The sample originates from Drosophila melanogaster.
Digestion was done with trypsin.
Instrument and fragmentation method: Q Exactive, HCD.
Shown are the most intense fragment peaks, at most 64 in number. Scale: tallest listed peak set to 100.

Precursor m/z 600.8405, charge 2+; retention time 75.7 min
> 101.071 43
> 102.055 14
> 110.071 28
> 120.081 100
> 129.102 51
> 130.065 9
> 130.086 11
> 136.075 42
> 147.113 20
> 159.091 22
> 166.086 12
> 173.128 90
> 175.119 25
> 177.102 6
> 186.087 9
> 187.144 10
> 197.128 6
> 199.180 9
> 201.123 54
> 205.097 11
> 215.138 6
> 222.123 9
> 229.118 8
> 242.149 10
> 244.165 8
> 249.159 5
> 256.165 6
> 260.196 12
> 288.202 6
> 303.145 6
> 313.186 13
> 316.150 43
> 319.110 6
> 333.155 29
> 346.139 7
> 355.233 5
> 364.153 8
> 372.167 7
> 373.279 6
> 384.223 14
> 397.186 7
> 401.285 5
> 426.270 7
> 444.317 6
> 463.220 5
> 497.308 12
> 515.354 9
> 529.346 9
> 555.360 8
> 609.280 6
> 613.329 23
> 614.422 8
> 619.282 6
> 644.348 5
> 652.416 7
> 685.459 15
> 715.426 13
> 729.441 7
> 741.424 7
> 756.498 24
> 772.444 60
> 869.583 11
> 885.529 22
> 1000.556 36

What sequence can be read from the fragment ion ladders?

The precursor ion at m/z 600.8405 carries charge 2+, so its neutral mass is 1199.666 Da.

From a start of water plus a proton (19.018), the y ions read from the C-terminal end:
y1 175.119: +156.101 = R
y2 288.202: +113.083 = L/I
y3 401.285: +113.083 = L/I
y4 529.346: +128.061 = Q
y5 715.426: +186.080 = W
y6 772.444: +57.018 = G
y7 885.529: +113.085 = L/I
y8 1000.556: +115.027 = D
Final y -> MH+: 200.12 = tentatively L/I + S, or T + V, order unknown

The b series is read from the N-terminus and starts from a proton (1.007):
b2 201.123: +200.116 = tentatively L/I + S, or T + V, order unknown
b3 316.150: +115.027 = D

These singly charged ions give only part of the sequence: {200.116}DLGWQLLR. Any L could be I.

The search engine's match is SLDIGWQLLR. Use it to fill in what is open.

200.116: SL, 200.116 by calculation
Calculated mass 1199.666 Da; observed 1199.666 Da.

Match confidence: 99%
Labelled peaks: 175.119: y1, 288.202: y2, 401.285: y3, 529.346: y4, 715.426: y5, 772.444: y6, 885.529: y7, 1000.556: y8, 201.123: b2, 316.150: b3, 173.128: a2, 355.233: internal-QLL, 372.167: internal-GWQ, 101.071: Q immonium, 159.091: W immonium